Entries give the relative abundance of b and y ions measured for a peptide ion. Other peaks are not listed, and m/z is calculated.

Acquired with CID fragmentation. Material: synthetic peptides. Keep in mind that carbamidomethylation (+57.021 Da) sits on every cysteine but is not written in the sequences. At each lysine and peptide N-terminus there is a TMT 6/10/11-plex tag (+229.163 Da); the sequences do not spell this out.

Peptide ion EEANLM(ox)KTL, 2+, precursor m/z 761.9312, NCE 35
786.42=500 <b5>
696.38=500 <b8++>
673.34=999 <b4>
645.86=500 <b7++>
488.26=500 <b2>

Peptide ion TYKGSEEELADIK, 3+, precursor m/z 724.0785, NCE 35
1681.87=10 <b11>
1382.72=20 <b8>
1319.69=20 <y10>
1175.64=10 <y8>
1046.59=70 <y7>
920.51=60 <y12++>
917.55=70 <y6>
908.56=10 <b4>
897.98=100 <b12++>
841.44=999 <b11++>
838.98=30 <y11++>
788.51=110 <y5>
783.92=150 <b10++>
748.41=350 <b9++>
691.86=589 <b8++>
675.42=230 <y4>
627.34=210 <b7++>
604.39=190 <y3>
562.82=120 <b6++>
498.30=30 <b5++>
489.36=539 <y2>
454.78=20 <b4++>
426.27=30 <b3++>
376.28=140 <y1>
331.22=20 <b1>

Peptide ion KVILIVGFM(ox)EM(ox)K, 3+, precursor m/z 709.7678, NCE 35
1328.91=59 <b8>
1215.63=35 <y8>
1181.84=118 <b7>
1124.82=223 <b6>
1102.55=141 <y7>
1025.75=247 <b5>
1003.48=423 <y6>
946.46=106 <y5>
912.66=129 <b4>
876.51=165 <b11++>
803.00=400 <b10++>
799.39=235 <y4>
770.94=118 <y11++>
738.47=376 <b9++>
686.50=71 <b2>
664.96=376 <b8++>
652.35=388 <y3>
608.32=24 <y8++>
591.42=658 <b7++>
587.43=35 <b1>
562.91=999 <b6++>
551.78=165 <y7++>
523.31=212 <y2>
513.38=964 <b5++>
502.24=82 <y6++>
473.73=82 <y5++>
456.84=928 <b4++>
400.29=540 <b3++>
376.28=247 <y1>
343.75=129 <b2++>
326.68=12 <y3++>
294.22=47 <b1++>

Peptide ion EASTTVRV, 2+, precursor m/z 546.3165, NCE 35
818.45=290 <b6>
733.42=340 <y7>
719.38=410 <b5>
662.38=110 <y6>
618.33=130 <b4>
575.35=40 <y5>
517.28=110 <b3>
487.78=999 <b7++>
474.30=170 <y4>
430.25=110 <b2>
373.26=40 <y3>
359.21=220 <b1>
331.70=100 <y6++>
274.19=30 <y2>

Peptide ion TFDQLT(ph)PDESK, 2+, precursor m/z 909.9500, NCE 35
1488.68=20 <y10>
1443.62=10 <b10>
1356.59=40 <b9>
1227.55=130 <b8>
1226.59=10 <y8>
1112.52=40 <b7>
1098.53=30 <y7>
1015.47=10 <b6>
985.44=30 <y6>
834.46=140 <b5>
804.43=999 <y5>
744.84=60 <y10++>
721.37=190 <b4>
707.38=20 <y4>
671.31=10 <y9++>
593.31=549 <b3>
592.35=280 <y3>
478.29=20 <b2>
463.31=90 <y2>
376.28=100 <y1>
331.22=20 <b1>

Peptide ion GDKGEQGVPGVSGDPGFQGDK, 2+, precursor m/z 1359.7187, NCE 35
1773.90=10 <y16>
1741.91=999 <b14>
1645.84=30 <y15>
1626.89=20 <b13>
1569.86=20 <b12>
1489.75=240 <y13>
1482.83=70 <b11>
1383.76=10 <b10>
1326.74=20 <b9>
1236.61=50 <y10>
1229.69=340 <b8>
1172.08=60 <b20++>
1159.11=70 <y19++>
1149.57=20 <y9>
1130.62=40 <b7>
1114.57=20 <b19++>
1092.55=10 <y8>
1073.60=40 <b6>
977.53=969 <y7>
945.54=40 <b5>
871.46=20 <b14++>
823.45=10 <y5>
676.38=10 <y4>
548.32=10 <y3>

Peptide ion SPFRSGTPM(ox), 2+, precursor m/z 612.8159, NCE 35
1059.58=73 <b8>
962.53=367 <b7>
908.43=999 <y8>
861.48=73 <b6>
811.38=29 <y7>
804.46=29 <b5>
717.42=59 <b4>
664.31=29 <y6>
561.32=103 <b3>
530.29=617 <b8++>
508.21=264 <y5>
481.77=661 <b7++>
454.72=29 <y8++>
431.24=44 <b6++>
421.18=15 <y4>
414.26=15 <b2>
406.19=29 <y7++>
402.73=162 <b5++>
364.15=29 <y3>
359.22=132 <b4++>
317.20=558 <b1>
263.11=500 <y2>

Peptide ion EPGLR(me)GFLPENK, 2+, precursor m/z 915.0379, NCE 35
1470.86=80 <y11>
1453.80=30 <b11>
1339.76=80 <b10>
1316.79=20 <y9>
1113.66=100 <b8>
1033.59=100 <y7>
1000.58=10 <b7>
976.57=10 <y6>
853.51=20 <b6>
829.50=50 <y5>
796.49=50 <b5>
735.94=999 <y11++>
727.40=60 <b11++>
716.41=230 <y4>
670.38=30 <b10++>
626.37=20 <b4>
602.36=10 <y8++>
490.32=100 <y2>
376.28=50 <y1>
359.21=50 <b1>

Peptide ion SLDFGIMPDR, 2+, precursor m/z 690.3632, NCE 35
1205.61=340 <b9>
1063.52=50 <y9>
993.53=260 <b7>
950.44=50 <y8>
862.49=230 <b6>
835.41=909 <y7>
749.40=80 <b5>
631.32=30 <y5>
545.31=999 <b3>
518.24=70 <y4>
430.29=50 <b2>
387.20=80 <y3>
317.20=40 <b1>
316.17=10 <y5++>

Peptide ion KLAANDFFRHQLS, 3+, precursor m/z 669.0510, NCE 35
1234.60=38 <y10>
1163.56=38 <y9>
1071.66=38 <b6>
1049.52=57 <y8>
934.49=245 <y7>
894.01=999 <b11++>
842.59=38 <b4>
829.98=113 <b10++>
787.42=113 <y6>
771.55=38 <b3>
761.45=207 <b9++>
700.51=19 <b2>
683.40=57 <b8++>
653.32=57 <y11++>
640.35=321 <y5>
617.80=75 <y10++>
609.87=132 <b7++>
587.43=358 <b1>
582.28=113 <y9++>
536.33=415 <b6++>
525.26=57 <y8++>
484.25=57 <y4>
478.82=57 <b5++>
467.75=19 <y7++>
421.80=57 <b4++>
386.28=189 <b3++>
350.76=94 <b2++>
294.22=75 <b1++>
219.13=19 <y2>

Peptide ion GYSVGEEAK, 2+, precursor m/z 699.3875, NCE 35
1111.58=150 <y8>
1022.50=200 <b8>
951.46=619 <b7>
948.52=519 <y7>
861.49=270 <y6>
822.42=549 <b6>
762.42=999 <y5>
705.40=70 <y4>
693.38=40 <b5>
636.36=490 <b4>
576.36=450 <y3>
537.29=559 <b3>
450.26=370 <b2>
447.31=819 <y2>
376.28=300 <y1>
287.19=130 <b1>